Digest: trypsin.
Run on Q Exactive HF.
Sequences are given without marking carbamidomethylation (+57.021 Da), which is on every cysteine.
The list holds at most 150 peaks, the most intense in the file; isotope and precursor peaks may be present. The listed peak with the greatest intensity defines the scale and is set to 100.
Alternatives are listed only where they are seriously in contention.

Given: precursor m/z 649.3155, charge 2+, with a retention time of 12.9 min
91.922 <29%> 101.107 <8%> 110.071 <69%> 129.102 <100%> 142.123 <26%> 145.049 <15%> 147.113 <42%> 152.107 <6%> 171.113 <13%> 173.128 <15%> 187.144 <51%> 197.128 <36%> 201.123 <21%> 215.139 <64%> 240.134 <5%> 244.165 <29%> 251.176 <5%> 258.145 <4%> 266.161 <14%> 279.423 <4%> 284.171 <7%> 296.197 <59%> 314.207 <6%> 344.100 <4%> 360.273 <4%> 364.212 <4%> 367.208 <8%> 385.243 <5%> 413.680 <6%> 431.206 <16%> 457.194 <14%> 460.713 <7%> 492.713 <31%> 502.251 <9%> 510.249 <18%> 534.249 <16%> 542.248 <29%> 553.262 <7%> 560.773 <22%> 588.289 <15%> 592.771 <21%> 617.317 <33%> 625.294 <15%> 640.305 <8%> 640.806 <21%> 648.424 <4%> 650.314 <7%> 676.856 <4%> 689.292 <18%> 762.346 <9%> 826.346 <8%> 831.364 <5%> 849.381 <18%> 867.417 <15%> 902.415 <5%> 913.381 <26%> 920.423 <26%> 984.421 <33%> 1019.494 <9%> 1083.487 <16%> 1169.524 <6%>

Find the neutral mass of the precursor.
1296.616 Da; that is (m/z − 1.00728) times 2.

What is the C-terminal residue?
K, lysine.

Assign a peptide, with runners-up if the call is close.
LTVASHEEM[+15.9949]HK, 99%

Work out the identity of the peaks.
* 147.113 = y1
* 284.171 = y2
* 431.206 = y3
* 689.292 = y5
* 826.346 = y6
* 413.680 = y6(2+)
* 913.381 = y7
* 457.194 = y7(2+)
* 984.421 = y8
* 492.713 = y8(2+)
* 1083.487 = y9
* 542.248 = y9(2+)
* 592.771 = y10(2+)
* 215.139 = b2
* 314.207 = b3
* 385.243 = b4
* 867.417 = b8
* 129.102 = y1-H2O
* 266.161 = y2-H2O
* 367.208 = y3-CH4SO
* 625.294 = y5-CH4SO
* 849.381 = y7-CH4SO
* 920.423 = y8-CH4SO
* 460.713 = y8-CH4SO(2+)
* 1019.494 = y9-CH4SO
* 510.249 = y9-CH4SO(2+)
* 560.773 = y10-CH4SO(2+)
* 197.128 = b2-H2O
* 296.197 = b3-H2O
* 187.144 = a2
* 617.317 = p-CH4SO(2+)
* 640.305 = p-H2O(2+)
* 640.806 = p-NH3(2+)
* 171.113 = int. VA
* 173.128 = int. TV-CO
* 201.123 = int. TV
* 240.134 = int. VAS-H2O
* 258.145 = int. VAS
* 101.107 = immonium K
* 110.071 = immonium H